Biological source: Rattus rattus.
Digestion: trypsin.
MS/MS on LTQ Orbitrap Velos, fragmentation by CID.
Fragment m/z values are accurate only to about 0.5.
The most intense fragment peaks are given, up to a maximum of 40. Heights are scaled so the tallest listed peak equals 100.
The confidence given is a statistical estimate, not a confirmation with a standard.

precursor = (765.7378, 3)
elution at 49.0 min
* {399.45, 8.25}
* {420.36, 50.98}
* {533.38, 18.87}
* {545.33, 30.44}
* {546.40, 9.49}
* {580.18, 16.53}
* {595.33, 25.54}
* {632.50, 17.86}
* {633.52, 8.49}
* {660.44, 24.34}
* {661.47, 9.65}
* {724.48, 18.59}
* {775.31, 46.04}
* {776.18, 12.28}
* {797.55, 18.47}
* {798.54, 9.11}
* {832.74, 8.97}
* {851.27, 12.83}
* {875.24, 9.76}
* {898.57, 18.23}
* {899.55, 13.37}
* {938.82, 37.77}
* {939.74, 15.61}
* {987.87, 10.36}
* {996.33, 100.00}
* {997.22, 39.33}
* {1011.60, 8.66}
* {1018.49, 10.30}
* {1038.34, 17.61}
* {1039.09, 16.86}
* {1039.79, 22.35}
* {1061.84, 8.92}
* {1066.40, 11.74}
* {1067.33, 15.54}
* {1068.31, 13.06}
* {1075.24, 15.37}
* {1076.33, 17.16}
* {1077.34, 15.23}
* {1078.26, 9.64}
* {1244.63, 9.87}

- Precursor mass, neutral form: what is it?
  Neutral mass: 2294.192 Da; formula: (m/z − 1.00728) × 3.

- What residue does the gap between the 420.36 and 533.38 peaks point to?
  The gap amounts to 113.02; the matching residue is leucine or isoleucine (L/I) at residue mass 113.08.

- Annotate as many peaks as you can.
  996.33 -> b11++, 420.36 -> b1+, 775.31 -> y9++, 938.82 -> y12++, 595.33 -> y4+, 660.44 -> y7++, 533.38 -> b2+, 724.48 -> y5+ or y8++, 632.50 -> b3+, 851.27 -> b9++, 832.74 -> y10++, 633.52 -> b3+ iso1

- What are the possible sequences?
  [iTRAQ8plex]-DLVDTQYK[iTRAQ8plex]EYQER (confidence 0.99)

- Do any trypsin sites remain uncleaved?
  Missed after K8; count 1.

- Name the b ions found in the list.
  b1, b2, b3, b9 and b11.